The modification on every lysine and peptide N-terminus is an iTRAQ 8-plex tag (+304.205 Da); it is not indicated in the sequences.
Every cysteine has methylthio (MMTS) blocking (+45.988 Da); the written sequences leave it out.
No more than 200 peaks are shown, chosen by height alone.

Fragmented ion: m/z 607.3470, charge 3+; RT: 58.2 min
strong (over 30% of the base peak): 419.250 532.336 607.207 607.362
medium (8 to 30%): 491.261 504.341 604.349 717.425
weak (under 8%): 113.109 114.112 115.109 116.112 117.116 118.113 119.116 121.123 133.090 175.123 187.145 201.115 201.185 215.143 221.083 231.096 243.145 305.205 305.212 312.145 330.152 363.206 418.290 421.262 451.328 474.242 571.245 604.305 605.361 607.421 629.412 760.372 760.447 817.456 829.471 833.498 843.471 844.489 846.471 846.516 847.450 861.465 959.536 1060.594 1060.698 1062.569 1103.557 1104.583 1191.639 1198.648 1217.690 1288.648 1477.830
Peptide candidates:
- NIPMTLELLQSTR | almost certain, 99%
Modified residues: only the fixed ones | Molecular formula: C72[13C]7H138N21[15N]O24S | Calculated mass: 1819.0180 Da | Matched intensity: 45% | Cleavages seen: 10 of 12 | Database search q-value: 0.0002 | Protein's organism: Homo sapiens | Stretches of unproven order: S11-R13
Peak labels: 113.109 is tag reporter | 114.112 is tag reporter | 115.109 is tag reporter | 116.112 is tag reporter | 117.116 is tag reporter | 118.113 is tag reporter | 119.116 is tag reporter | 121.123 is tag reporter | 305.212 is intact tag | 363.206 is y3 | 419.250 is b1 | 491.261 is y4 | 504.341 is a2 | 532.336 is b2 | 604.349 is y5 | 717.425 is y6 | 760.447 is b4 | 843.471 is b5-H2O | 846.471 is y7 | 861.465 is b5 | 959.536 is y8 | 1060.594 is y9 | 1191.639 is y10

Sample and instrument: This sample is of Homo sapiens origin. The proteins had been digested by trypsin. Mass spectrometer used: TripleTOF 5600.